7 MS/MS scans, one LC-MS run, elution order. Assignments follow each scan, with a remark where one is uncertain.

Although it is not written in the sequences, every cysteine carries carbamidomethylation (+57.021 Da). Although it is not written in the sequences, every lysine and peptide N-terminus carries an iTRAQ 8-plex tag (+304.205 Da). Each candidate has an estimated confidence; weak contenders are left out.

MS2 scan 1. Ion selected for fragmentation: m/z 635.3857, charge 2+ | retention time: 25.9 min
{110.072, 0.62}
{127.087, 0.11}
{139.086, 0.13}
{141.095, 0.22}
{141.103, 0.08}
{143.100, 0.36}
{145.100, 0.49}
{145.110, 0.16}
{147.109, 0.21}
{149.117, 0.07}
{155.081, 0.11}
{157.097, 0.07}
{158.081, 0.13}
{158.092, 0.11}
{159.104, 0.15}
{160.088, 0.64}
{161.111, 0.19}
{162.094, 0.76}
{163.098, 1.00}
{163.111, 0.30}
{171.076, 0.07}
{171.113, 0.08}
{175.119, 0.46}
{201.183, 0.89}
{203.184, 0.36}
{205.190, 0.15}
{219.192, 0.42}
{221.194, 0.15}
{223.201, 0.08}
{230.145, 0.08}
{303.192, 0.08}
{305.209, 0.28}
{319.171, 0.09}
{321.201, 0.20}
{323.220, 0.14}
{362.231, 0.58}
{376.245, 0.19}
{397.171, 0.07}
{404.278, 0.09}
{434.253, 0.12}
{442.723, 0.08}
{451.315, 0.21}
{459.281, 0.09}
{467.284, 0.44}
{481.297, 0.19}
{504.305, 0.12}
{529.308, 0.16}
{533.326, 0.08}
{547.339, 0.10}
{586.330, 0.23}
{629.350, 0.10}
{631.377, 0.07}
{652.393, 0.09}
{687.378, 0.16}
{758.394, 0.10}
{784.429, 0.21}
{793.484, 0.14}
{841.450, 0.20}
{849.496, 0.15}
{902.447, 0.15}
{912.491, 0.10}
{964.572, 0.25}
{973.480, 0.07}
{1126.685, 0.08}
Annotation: [(110.072, "imm(H)"), (158.092, "y1-NH3+"), (175.119, "y1+"), (376.245, "b1+"), (504.305, "b2+"), (652.393, "y6+")]
Top hit: AQIHGGILR via the M+1 peak
Estimated probability: 30%
Alternative assignments: ELAAHLRR (10%); something unlisted (60%)
The fragments do not clearly separate these candidates.

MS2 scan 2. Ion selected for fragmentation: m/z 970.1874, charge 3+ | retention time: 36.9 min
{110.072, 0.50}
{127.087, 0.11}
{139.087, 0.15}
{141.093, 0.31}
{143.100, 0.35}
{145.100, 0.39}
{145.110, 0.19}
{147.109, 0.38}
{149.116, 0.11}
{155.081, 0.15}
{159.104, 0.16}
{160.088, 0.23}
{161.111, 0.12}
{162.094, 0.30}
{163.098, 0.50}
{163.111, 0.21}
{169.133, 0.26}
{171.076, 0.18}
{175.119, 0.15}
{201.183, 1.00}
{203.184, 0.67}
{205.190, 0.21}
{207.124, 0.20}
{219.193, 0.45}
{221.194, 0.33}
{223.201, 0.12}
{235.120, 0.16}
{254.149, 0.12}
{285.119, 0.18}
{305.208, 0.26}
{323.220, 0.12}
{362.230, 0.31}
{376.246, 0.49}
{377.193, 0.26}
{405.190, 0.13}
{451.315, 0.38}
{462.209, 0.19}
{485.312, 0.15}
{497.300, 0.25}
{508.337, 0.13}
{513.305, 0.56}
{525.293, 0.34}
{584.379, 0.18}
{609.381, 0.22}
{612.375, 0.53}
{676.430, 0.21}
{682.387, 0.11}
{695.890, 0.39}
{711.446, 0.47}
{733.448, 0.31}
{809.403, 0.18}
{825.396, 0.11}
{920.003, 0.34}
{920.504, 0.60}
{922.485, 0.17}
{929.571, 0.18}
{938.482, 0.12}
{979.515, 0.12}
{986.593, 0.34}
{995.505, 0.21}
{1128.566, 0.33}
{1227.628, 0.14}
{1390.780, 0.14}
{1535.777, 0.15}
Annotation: [(110.072, "imm(H)"), (254.149, "GPV internal"), (285.119, "P[Oxidation]GN internal"), (362.230, "b1+"), (405.190, "P[Oxidation]GPH internal"), (451.315, "y1+"), (462.209, "P[Oxidation]GPHG internal"), (497.300, "a2+"), (508.337, "y2+"), (525.293, "b2+"), (676.430, "y4+"), (695.890, "y12++"), (733.448, "y5+"), (809.403, "b5+"), (922.485, "b6+"), (929.571, "y7+"), (979.515, "b7+"), (986.593, "y8+"), (1390.780, "y12+")]
Top hit: GYP[Oxidation]GNIGP[Oxidation]VGAAGAP[Oxidation]GPHGPVGPAGK
Estimated probability: 35%
Alternative assignments: something unlisted (65%)

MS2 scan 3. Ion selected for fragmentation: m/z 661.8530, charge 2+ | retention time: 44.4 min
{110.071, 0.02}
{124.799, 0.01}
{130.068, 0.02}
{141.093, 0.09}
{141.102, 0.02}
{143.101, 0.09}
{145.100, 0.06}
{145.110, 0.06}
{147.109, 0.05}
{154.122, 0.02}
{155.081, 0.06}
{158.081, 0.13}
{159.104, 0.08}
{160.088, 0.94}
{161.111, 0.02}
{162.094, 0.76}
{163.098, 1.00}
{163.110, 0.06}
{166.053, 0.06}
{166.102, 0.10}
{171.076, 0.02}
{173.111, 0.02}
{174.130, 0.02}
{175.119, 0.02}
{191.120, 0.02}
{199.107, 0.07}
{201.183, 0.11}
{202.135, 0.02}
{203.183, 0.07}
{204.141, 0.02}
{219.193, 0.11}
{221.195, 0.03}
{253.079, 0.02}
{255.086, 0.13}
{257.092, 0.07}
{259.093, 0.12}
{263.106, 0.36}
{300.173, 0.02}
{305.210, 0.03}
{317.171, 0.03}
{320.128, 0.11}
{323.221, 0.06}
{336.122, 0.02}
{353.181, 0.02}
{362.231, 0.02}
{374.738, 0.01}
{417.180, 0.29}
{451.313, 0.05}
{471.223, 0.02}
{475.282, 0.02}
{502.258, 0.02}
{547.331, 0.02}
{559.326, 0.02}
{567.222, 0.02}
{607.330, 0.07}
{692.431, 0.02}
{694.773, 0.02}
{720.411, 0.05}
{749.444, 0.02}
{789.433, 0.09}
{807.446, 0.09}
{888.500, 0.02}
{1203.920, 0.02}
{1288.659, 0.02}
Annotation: [(166.053, "y1+"), (199.107, "y2-CH4SO+"), (263.106, "y2+"), (305.210, "whole tag"), (320.128, "y3+"), (353.181, "y4-CH4SO+"), (417.180, "y4+"), (475.282, "b2-H2O+"), (607.330, "b4+"), (720.411, "b5+"), (789.433, "b6-H2O+"), (807.446, "b6+"), (888.500, "b7-H2O+")]
Top hit: STGGISVPGPM[Oxidation]
Estimated probability: 95%
Modified residues: oxidation on M11
Error: +4.5 ppm
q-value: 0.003
Organism: Homo sapiens
Peptide ends: one end was not made by the enzyme

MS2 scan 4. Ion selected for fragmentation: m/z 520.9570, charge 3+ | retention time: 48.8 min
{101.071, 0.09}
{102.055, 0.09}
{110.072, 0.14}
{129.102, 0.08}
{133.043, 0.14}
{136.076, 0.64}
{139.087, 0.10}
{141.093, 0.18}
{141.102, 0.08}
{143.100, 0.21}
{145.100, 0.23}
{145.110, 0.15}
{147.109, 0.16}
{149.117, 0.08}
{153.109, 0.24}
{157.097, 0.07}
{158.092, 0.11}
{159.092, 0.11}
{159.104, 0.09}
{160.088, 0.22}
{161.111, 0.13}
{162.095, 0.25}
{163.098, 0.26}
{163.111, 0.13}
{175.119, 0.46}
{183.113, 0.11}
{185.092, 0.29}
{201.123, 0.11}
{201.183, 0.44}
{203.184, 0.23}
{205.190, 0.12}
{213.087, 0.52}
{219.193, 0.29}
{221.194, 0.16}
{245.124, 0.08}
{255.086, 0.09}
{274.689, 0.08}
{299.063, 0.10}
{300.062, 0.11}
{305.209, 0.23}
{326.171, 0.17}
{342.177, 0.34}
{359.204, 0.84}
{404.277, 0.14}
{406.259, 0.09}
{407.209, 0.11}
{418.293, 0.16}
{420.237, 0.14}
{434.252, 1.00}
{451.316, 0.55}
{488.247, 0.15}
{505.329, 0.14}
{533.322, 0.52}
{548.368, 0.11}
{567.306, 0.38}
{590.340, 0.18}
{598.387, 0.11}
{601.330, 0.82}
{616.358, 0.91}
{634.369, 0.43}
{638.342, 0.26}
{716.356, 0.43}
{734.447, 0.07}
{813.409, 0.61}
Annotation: [(102.055, "imm(E)"), (157.097, "PS-CO internal"), (158.092, "y1-NH3+"), (175.119, "y1+"), (183.113, "VT-H2O internal"), (185.092, "PS internal"), (201.123, "VT internal"), (213.087, "PD internal"), (245.124, "y2-NH3+"), (326.171, "IPD internal"), (342.177, "y3-NH3+"), (359.204, "y3+"), (406.259, "a1+"), (407.209, "y7++"), (434.252, "b1+"), (488.247, "y4+"), (505.329, "a2+"), (533.322, "b2+"), (601.330, "y5+"), (616.358, "b3-H2O+"), (634.369, "b3+"), (716.356, "y6+"), (813.409, "y7+")]
Top hit: EVTIPDLEPSR via the M+1 peak
Estimated probability: 99%
Modified residues: only the fixed ones
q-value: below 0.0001
Organism: Homo sapiens

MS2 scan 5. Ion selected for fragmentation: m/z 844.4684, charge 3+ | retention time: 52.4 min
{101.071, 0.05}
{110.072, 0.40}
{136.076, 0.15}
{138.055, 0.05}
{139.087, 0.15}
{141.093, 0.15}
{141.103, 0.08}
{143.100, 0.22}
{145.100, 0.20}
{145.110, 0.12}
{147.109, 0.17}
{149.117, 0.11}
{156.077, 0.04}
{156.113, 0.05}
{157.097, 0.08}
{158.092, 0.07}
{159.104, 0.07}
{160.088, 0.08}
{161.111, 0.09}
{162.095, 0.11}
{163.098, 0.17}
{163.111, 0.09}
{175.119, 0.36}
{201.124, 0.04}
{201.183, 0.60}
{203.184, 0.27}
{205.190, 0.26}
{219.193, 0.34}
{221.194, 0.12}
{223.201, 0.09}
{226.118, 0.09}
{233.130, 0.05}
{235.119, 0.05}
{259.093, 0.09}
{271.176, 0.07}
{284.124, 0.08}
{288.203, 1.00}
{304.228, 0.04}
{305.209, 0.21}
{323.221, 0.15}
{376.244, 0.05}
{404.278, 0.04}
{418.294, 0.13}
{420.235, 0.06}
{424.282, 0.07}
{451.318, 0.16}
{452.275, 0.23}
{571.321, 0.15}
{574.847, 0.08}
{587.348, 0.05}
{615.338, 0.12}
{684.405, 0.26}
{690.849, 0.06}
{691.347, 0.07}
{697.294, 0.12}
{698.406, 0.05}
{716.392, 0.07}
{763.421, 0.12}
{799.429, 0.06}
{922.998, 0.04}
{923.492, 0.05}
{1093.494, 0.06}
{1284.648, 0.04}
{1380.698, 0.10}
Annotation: [(101.071, "imm(Q)"), (136.076, "imm(Y)"), (158.092, "y1-NH3+"), (175.119, "y1+"), (271.176, "y2-NH3+"), (284.124, "PAD internal"), (288.203, "y2+"), (424.282, "a1+"), (452.275, "b1+"), (571.321, "y5+"), (574.847, "b4++"), (587.348, "a2+"), (615.338, "b2+"), (684.405, "y6+"), (690.849, "y12++"), (691.347, "y12++ M+1"), (697.294, "PPQCVD internal"), (716.392, "b3+"), (799.429, "y7+"), (922.998, "b10++"), (923.492, "b10++ M+1"), (1380.698, "y12+")]
Top hit: FYTKPPQCVDIPADLR via the M+3 peak
Estimated probability: 99%
Modified residues: only the fixed ones
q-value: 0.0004
Organism: Homo sapiens

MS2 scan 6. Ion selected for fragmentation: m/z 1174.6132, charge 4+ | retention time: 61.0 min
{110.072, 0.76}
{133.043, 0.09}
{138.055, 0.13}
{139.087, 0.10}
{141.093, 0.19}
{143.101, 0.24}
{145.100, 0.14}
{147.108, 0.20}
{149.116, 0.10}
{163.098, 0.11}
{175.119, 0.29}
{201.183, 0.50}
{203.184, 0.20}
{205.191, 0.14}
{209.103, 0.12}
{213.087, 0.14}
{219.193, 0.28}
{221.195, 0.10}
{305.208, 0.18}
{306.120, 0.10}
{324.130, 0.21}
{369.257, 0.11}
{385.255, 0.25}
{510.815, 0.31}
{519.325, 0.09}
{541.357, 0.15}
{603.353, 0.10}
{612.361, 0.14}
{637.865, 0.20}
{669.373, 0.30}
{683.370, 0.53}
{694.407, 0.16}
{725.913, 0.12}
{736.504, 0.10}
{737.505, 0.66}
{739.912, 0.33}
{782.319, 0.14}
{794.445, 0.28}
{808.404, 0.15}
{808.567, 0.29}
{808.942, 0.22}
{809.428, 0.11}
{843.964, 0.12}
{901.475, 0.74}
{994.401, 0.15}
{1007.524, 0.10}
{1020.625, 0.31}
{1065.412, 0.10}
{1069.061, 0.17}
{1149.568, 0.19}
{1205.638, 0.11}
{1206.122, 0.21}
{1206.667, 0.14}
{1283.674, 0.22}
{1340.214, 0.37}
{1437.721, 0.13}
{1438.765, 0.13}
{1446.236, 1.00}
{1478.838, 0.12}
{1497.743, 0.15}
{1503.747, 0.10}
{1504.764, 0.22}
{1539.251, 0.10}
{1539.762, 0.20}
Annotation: [(110.072, "imm(H)"), (133.043, "imm(C(cam))"), (175.119, "y1+"), (209.103, "HA internal"), (213.087, "PD internal"), (324.130, "HAD internal"), (369.257, "b1++"), (385.255, "y3+"), (510.815, "b4++"), (541.357, "y4+"), (603.353, "b7++"), (612.361, "y10++"), (683.370, "b8++"), (737.505, "b1+"), (739.912, "b9++"), (843.964, "b11++"), (901.475, "b12++"), (1007.524, "b14++"), (1020.625, "b4+"), (1069.061, "y18++"), (1205.638, "y20++"), (1283.674, "y22++"), (1340.214, "y23++"), (1437.721, "y25-NH3++"), (1446.236, "y25++"), (1478.838, "b9+"), (1503.747, "y26++"), (1539.251, "y27++"), (1539.762, "y27++ M+1")]
Top hit: KAPDAGGCLHADPDLGVLCPTGCQLQEALLQQERPIR via the M+3 peak
Estimated probability: 90%
Modified residues: only the fixed ones
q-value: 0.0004
Organism: Homo sapiens

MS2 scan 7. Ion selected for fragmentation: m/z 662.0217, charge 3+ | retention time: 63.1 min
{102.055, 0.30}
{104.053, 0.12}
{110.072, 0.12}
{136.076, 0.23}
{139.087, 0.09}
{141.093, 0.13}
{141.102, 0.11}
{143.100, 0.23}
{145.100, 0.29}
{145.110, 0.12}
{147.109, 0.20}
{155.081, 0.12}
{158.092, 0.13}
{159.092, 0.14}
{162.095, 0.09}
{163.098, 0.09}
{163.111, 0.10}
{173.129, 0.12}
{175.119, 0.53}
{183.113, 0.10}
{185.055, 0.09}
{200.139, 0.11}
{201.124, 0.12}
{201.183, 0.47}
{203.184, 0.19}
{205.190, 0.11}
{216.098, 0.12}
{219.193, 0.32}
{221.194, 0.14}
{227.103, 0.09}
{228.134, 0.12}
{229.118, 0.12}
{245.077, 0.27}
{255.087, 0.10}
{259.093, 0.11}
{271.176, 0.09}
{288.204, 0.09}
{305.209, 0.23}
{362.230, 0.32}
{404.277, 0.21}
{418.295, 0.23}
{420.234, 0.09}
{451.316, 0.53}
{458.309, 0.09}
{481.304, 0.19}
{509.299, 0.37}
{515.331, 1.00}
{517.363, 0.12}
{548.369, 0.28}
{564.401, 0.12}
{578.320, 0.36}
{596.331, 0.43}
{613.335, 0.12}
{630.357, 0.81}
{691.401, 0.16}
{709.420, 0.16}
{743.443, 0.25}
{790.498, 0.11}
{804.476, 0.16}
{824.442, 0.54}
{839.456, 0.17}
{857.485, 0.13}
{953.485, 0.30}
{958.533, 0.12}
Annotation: [(102.055, "imm(E)"), (158.092, "y1-NH3+"), (173.129, "SL-CO internal"), (175.119, "y1+"), (183.113, "SL-H2O internal"), (200.139, "NL-CO internal"), (201.124, "SL internal"), (216.098, "TN internal"), (228.134, "NL internal"), (229.118, "LD internal"), (245.077, "DE internal"), (271.176, "y2-NH3+"), (288.204, "y2+"), (362.230, "b1+"), (458.309, "y4+"), (481.304, "a2+"), (509.299, "b2+"), (515.331, "y5+"), (578.320, "b3-H2O+"), (596.331, "b3+"), (613.335, "y6-NH3+"), (630.357, "y6+"), (709.420, "b4+"), (743.443, "y7+"), (824.442, "b5+"), (857.485, "y8+"), (953.485, "b6+"), (958.533, "y9+")]
Top hit: GFSLDEATNLN[Deamidated]GGLLR via the M+2 peak
Estimated probability: 90%
Modified residues: deamidation on N11
Organism: Homo sapiens

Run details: Species sampled: Homo sapiens. Recorded for this sample: material: uterosacral ligament connective tissue. Enzyme: trypsin. The mass spectrometer used for acquisition was Q Exactive.